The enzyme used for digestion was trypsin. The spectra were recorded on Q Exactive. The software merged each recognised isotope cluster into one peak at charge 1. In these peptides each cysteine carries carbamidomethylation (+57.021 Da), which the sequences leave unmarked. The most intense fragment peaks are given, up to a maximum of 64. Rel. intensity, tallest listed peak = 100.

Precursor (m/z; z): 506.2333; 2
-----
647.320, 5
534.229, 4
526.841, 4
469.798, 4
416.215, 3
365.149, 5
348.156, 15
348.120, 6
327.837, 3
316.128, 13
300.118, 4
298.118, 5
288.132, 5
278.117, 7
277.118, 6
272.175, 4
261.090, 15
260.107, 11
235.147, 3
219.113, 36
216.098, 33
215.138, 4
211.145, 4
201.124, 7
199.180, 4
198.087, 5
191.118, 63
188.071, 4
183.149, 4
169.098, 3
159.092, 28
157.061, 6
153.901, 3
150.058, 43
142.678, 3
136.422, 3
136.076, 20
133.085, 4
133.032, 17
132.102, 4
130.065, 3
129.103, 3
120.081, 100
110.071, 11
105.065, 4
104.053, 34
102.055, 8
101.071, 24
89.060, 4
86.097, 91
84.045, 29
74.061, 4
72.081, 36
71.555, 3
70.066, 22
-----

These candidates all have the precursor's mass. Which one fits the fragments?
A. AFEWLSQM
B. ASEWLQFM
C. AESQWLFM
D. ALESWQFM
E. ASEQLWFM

A = AFEWLSQM.

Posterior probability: 99%
Explained peaks: imm F = 120.081, imm L/I = 86.097, a2 = 191.118, y1 = 150.058, b2 = 219.113, imm M = 104.053, int SQ = 216.098, imm E-H2O = 84.045, imm W = 159.092, imm Q = 101.071, y2-NH3 = 261.090, b3 = 348.156, int EW = 316.128, y2-H2O = 260.107, imm E = 102.055, y2 = 278.117, int LS = 201.124, y3-NH3 = 348.120, int FE = 277.118, b5 = 647.320, int EW-CO = 288.132, int EW-H2O = 298.118, y3 = 365.149, int SQ-H2O = 198.087, b4 = 534.229